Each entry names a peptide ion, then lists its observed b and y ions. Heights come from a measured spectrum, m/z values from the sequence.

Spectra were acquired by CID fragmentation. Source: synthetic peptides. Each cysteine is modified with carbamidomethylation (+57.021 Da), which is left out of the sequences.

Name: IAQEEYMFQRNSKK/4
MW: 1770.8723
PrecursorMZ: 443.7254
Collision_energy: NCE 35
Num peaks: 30
138.108 1 y2 2+
147.113 4 y1
159.432 1 y4 3+
181.624 1 y3 2+
185.128 12 b2
211.466 1 y5 3+
254.152 2 y6 3+
275.208 1 y2
303.175 7 y7 3+
313.187 5 b3
316.696 2 y5 2+
346.855 16 y8 3+
362.240 2 y3
380.725 16 y6 2+
401.210 29 y9 3+
454.259 55 y7 2+
476.283 2 y4
487.238 4 y11 3+
519.779 100 y8 2+
529.924 78 y12 3+
571.272 26 b5
601.311 75 y9 2+
632.384 1 y5
665.832 8 y10 2+
730.354 17 y11 2+
734.336 20 b6
749.343 1 b12 2+
760.442 1 y6
794.383 1 y12 2+
865.376 2 b7

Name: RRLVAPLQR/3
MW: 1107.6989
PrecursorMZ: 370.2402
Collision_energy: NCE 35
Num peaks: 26
152.092 1 y2 2+
157.108 13 b2 2+
175.119 42 y1
213.650 10 b3 2+
257.161 65 y4 2+
263.185 15 b4 2+
292.679 7 y5 2+
298.703 44 b5 2+
303.178 21 y2
313.210 3 b2
342.214 1 y6 2+
347.230 16 b6 2+
398.756 1 y7 2+
403.772 89 b7 2+
416.262 27 y3
426.294 1 b3
467.801 85 b8 2+
476.806 39 y8 2+
513.314 100 y4
525.362 99 b4
584.352 17 y5
596.399 3 b5
683.420 6 y6
693.452 1 b6
796.504 7 y7
806.536 3 b7

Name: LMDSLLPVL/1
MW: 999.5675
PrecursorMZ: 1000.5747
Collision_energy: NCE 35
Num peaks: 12
328.223 5 y3
360.159 5 b3
441.307 11 y4
447.191 2 b4
554.391 2 y5
560.275 15 b5
641.423 2 y6
673.359 94 b6
756.450 31 y7
770.412 6 b7
869.480 100 b8
887.491 62 y8

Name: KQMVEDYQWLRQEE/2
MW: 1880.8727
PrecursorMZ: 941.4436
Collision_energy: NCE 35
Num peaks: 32
277.103 1 y2
388.201 4 b3
405.162 2 y3
487.270 6 b4
561.263 41 y4
576.278 1 y8 2+
616.312 8 b5
661.316 1 b10 2+
674.347 28 y5
698.312 1 y10 2+
731.339 48 b6
739.366 10 b11 2+
747.847 4 y11 2+
803.396 17 b12 2+
813.367 1 y12 2+
860.426 52 y6
867.917 76 b13 2+
877.396 12 y13 2+
894.403 10 b7
988.485 24 y7
1022.461 15 b8
1151.548 100 y8
1208.541 13 b9
1266.575 36 y9
1321.625 23 b10
1395.618 39 y10
1477.726 13 b11
1494.686 23 y11
1605.784 2 b12
1625.726 35 y12
1734.827 1 b13
1753.785 6 y13

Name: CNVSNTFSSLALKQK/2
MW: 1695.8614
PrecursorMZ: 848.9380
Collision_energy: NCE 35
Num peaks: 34
275.081 28 b2
275.171 28 y2
374.149 46 b3
394.255 2 y7 2+
403.266 23 y3
461.181 10 b4
511.306 4 y9 2+
516.350 26 y4
575.224 9 b5
587.388 50 y5
618.851 14 y11 2+
662.367 26 y12 2+
676.272 16 b6
700.472 17 y6
711.856 40 b13 2+
711.901 40 y13 2+
768.923 10 y14 2+
775.885 34 b14 2+
787.504 42 y7
823.340 17 b7
874.536 47 y8
910.372 6 b8
997.404 9 b9
1021.604 65 y9
1110.488 12 b10
1122.652 43 y10
1181.526 13 b11
1236.695 46 y11
1294.610 14 b12
1323.727 100 y12
1422.705 25 b13
1422.795 25 y13
1536.838 1 y14
1550.763 14 b14

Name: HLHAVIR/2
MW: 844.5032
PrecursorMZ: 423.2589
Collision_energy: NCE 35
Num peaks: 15
175.119 11 y1
230.127 1 b4 2+
251.150 49 b2
279.661 1 b5 2+
298.187 7 y5 2+
336.203 2 b6 2+
354.729 15 y6 2+
387.271 6 y3
388.209 6 b3
458.309 14 y4
459.246 4 b4
558.315 4 b5
595.367 100 y5
671.399 4 b6
708.452 8 y6

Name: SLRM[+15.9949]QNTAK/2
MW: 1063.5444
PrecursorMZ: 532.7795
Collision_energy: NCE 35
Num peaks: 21
201.123 6 b2
217.124 1 y4 2+
218.150 14 y2
319.198 22 y3
354.671 2 y6 2+
357.224 15 b3
373.684 5 b6 2+
424.208 21 b7 2+
432.721 11 y7 2+
433.241 23 y4
459.727 16 b8 2+
489.263 8 y8 2+
504.260 10 b4
561.299 4 y5
632.318 11 b5
708.334 12 y6
746.361 15 b6
847.409 32 b7
864.436 4 y7
918.446 100 b8
977.520 1 y8

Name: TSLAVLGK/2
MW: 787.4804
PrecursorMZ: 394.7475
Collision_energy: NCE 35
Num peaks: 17
147.113 1 y1
189.087 34 b2
204.134 6 y2
208.647 1 y4 2+
244.166 1 y5 2+
300.708 8 y6 2+
302.171 5 b3
317.218 9 y3
344.224 2 y7 2+
373.208 7 b4
416.287 14 y4
472.277 4 b5
487.324 42 y5
585.361 3 b6
600.408 100 y6
642.382 1 b7
687.440 9 y7

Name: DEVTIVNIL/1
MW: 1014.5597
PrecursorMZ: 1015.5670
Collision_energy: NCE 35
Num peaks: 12
344.145 1 b3
359.229 1 y3
445.193 1 b4
458.297 1 y4
558.277 5 b5
571.381 2 y5
657.345 10 b6
672.429 2 y6
771.388 10 b7
771.497 10 y7
884.472 100 b8
900.540 1 y8

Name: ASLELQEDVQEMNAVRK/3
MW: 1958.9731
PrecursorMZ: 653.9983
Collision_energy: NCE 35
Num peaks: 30
237.163 1 y4 2+
272.160 2 b3
294.185 1 y5 2+
303.214 1 y2
401.203 7 b4
402.282 2 y3
424.226 3 y7 2+
473.319 1 y4
488.256 2 y8 2+
514.287 14 b5
537.790 8 y9 2+
587.362 3 y5
595.303 15 y10 2+
642.346 26 b6
659.825 6 y11 2+
718.403 3 y6
723.854 72 y12 2+
771.388 5 b7
780.396 100 y13 2+
844.917 90 y14 2+
847.445 4 y7
886.415 2 b8
901.459 27 y15 2+
907.441 5 b16 2+
944.975 9 y16 2+
975.504 1 y8
985.484 1 b9
1074.572 1 y9
1113.542 1 b10
1189.599 1 y10

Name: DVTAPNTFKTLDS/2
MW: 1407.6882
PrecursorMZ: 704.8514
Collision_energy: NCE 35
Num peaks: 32
215.103 3 b2
221.077 5 y2
316.150 10 b3
334.161 1 y3
355.690 1 y6 2+
387.187 11 b4
406.213 1 y7 2+
435.209 4 y4
463.235 1 y8 2+
484.240 1 b5
487.751 1 b9 2+
511.761 35 y9 2+
538.275 8 b10 2+
547.280 10 y10 2+
563.304 19 y5
594.817 18 b11 2+
597.804 31 y11 2+
598.283 31 b6
647.338 1 y12 2+
652.330 100 b12 2+
699.331 1 b7
710.372 2 y6
811.420 5 y7
846.399 14 b8
925.463 2 y8
974.494 11 b9
1022.515 95 y9
1075.542 13 b10
1093.552 12 y10
1188.626 37 b11
1194.600 7 y11
1303.653 1 b12

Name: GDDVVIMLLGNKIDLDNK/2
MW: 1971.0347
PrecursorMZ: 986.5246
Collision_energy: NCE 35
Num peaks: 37
288.083 1 b3
376.183 8 y3
387.151 5 b4
486.219 8 b5
489.267 21 y4
565.314 8 y10 2+
599.304 10 b6
604.294 24 y5
621.856 4 y11 2+
628.339 4 b12 2+
687.376 11 y12 2+
717.378 24 y6
730.344 15 b7
743.919 19 y13 2+
793.453 12 y14 2+
842.987 24 y15 2+
843.428 34 b8
845.473 10 y7
900.500 18 y16 2+
913.472 66 b17 2+
956.512 40 b9
958.014 17 y17 2+
959.516 27 y8
1013.534 7 b10
1016.537 100 y9
1127.577 7 b11
1129.621 73 y10
1242.705 37 y11
1255.672 7 b12
1368.755 31 b13
1373.746 42 y12
1483.782 44 b14
1486.830 31 y13
1585.898 7 y14
1596.867 17 b15
1711.894 62 b16
1825.936 8 b17